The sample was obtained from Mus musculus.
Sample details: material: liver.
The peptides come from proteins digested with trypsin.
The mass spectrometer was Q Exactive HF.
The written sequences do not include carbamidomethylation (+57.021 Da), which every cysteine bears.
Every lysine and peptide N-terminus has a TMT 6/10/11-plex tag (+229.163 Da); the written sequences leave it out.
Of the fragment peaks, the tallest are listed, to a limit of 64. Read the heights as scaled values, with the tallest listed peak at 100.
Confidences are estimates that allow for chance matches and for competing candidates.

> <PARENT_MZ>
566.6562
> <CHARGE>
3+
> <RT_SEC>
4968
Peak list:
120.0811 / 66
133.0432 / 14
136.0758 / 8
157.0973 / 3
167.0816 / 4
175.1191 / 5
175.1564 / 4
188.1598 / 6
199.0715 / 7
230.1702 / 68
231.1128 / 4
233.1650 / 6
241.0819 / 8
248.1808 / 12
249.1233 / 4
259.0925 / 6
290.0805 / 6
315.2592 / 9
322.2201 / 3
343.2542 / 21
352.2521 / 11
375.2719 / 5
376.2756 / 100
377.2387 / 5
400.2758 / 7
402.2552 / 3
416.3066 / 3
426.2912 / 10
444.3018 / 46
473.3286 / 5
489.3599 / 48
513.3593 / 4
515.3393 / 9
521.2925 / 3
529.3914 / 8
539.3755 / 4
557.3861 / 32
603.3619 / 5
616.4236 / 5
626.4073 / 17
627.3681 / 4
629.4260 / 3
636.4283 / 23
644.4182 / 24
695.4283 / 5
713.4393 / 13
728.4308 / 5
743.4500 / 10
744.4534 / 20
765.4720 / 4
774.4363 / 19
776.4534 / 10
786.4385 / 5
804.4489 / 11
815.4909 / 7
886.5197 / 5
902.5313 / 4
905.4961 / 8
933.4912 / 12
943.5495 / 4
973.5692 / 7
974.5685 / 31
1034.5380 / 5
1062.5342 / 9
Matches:
1) LTLSCEEFIK, probability 99%
PTMs: only the fixed ones; Precursor mass error: -0.5 ppm; Matched intensity: 69%; Backbone bonds with an ion: 9 of 9; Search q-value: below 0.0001; Protein match: Persulfide dioxygenase ETHE1, mitochondrial (Ethe1, Q9DCM0); Location: 215-224; Organism: Mus musculus; Neutral mass: 1696.947 Da; Order taken from the database: none
Peak identities: 120.0811 [imm. F] | 133.0432 [imm. C(cam)] | 230.1702 [whole tag] | 241.0819 [internal EE-H2O] | 259.0925 [internal EE] | 290.0805 [internal CE] | 315.2592 [a1] | 343.2542 [b1] | 376.2756 [y1] | 416.3066 [a2] | 426.2912 [b2-H2O] | 444.3018 [b2] | 489.3599 [y2] | 529.3914 [a3] | 539.3755 [b3-H2O] | 557.3861 [b3] | 616.4236 [a4] | 626.4073 [b4-H2O] | 636.4283 [y3] | 644.4182 [b4] | 765.4720 [y4] | 776.4534 [a5] | 786.4385 [b5-H2O] | 804.4489 [b5] | 905.4961 [a6] | 933.4912 [b6] | 1034.5380 [a7] | 1062.5342 [b7]